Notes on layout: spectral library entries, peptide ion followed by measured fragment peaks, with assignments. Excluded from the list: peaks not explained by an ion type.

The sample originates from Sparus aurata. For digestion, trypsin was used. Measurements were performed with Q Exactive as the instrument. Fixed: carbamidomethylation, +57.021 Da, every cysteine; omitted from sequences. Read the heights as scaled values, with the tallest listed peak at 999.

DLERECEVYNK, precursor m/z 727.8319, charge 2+
102.0550 161 immonium E
129.1017 999 y1-H2O
130.0858 292 y1-NH3
136.0751 702 immonium Y
147.1121 490 y1
201.1224 457 a2
229.1170 185 b2
243.1436 87 y2-H2O
244.1280 274 y2-NH3
261.1547 504 y2
424.2167 170 y3
466.6891 89 b7(2+)
523.2842 88 y4
670.3123 92 y10(2+)
670.8160 111 y10(2+) 13C
719.3163 298 precursor-NH3(2+)
904.3736 140 a7
932.3720 601 b7
1003.4420 195 a8
1031.4406 595 b8
1166.5059 254 a9
1194.5000 473 b9
1308.5330 183 b10
1309.5389 283 b10 13C
ID confidence: 0.99